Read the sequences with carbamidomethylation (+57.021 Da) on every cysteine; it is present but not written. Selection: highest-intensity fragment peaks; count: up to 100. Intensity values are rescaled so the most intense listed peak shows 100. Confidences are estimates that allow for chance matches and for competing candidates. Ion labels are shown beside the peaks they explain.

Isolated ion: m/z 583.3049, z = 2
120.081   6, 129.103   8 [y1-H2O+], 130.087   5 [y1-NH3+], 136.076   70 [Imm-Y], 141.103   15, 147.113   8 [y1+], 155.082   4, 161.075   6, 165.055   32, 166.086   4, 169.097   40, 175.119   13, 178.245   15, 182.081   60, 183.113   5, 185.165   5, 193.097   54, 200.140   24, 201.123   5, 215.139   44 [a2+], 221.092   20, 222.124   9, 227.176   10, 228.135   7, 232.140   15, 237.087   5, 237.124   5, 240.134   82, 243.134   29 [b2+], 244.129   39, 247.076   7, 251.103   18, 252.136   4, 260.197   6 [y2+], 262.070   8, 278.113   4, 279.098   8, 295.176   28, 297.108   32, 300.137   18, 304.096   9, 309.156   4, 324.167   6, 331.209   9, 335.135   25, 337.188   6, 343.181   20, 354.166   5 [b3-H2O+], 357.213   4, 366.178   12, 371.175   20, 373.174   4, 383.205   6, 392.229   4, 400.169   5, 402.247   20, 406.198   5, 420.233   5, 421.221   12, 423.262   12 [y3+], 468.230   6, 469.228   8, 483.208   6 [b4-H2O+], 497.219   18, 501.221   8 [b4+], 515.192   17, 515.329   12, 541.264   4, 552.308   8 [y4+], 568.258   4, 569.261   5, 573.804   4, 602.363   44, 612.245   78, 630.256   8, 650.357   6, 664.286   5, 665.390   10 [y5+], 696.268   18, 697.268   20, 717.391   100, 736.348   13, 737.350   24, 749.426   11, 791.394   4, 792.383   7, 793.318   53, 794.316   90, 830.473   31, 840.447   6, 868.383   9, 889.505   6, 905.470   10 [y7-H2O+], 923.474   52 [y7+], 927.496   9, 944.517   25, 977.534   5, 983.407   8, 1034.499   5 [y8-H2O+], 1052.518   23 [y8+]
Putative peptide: LEEELEYLK
Estimated confidence: confident, 98%
Close rivals: -
Molecular formula: C53H84N10O19; Calculated monoisotopic mass: 1164.5914 Da; Matched intensity: 18%; Cleavages seen: 7 of 8; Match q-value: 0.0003; From protein: Transcription elongation factor GreA (greA, Q2RM50); Residues: 16-24; Order taken from the database: none
Further peaks fit a co-eluting peptide: GYNIDSLAVGR/2 at m/z 582.80, with y1+ = 175.12 | b2+ = 221.09 | y2+ = 232.14 | y3+ = 331.21 | b3+ = 335.14 | y4+ = 402.25 | y5+ = 515.33 | y6+ = 602.36 | y7+ = 717.39 | y8+ = 830.47 | y9+ = 944.52

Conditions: The sample material stems from Moorella thermoacetica ATCC 39073. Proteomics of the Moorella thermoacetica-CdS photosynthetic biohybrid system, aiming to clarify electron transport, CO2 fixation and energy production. Sample conditions: strain: ATCC 39073. Cleavage enzyme: trypsin. Spectra were acquired by HCD fragmentation; the instrument was Orbitrap Fusion Lumos.